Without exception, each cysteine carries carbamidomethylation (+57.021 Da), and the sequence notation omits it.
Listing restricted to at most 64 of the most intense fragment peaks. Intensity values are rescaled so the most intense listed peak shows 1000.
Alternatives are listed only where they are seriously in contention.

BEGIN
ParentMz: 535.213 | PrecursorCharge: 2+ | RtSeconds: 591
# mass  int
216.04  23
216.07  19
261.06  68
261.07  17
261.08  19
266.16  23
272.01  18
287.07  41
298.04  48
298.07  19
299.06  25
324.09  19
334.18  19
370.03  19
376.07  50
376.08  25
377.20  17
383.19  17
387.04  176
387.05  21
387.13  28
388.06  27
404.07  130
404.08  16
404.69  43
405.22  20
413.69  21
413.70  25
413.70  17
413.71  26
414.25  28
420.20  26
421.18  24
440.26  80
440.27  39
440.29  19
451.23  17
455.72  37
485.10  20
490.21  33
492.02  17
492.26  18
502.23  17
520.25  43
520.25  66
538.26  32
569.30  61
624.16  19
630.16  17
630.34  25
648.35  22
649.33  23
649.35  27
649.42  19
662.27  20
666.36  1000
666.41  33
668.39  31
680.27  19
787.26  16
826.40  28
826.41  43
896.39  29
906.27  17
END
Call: Y[+79.9663]CPEGVHK (very high, 99%)
PTMs: phosphorylation on Y1 | Chemical formula: C43H65N12O16PS | Matched intensity: 51% | Bond coverage: 4 of 7 | From protein: Serine/threonine-protein kinase VRK1 (VRK1, Q99986) | Organism: Homo sapiens | Observed mass: 1068.411 Da
Peak labels:
* 266.16 = y2-H2O
* 376.07 = a2
* 383.19 = PEGV internal
* 404.07 = b2
* 404.69 = y7-H2O^2
* 413.70 = y7^2
* 440.26 = y4
* 569.30 = y5
* 630.16 = b4
* 648.35 = y6-H2O
* 649.33 = y6-NH3
* 666.36 = y6
* 826.40 = y7

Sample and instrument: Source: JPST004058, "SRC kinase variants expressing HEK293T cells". Derived from Homo sapiens. Digestion protease: trypsin.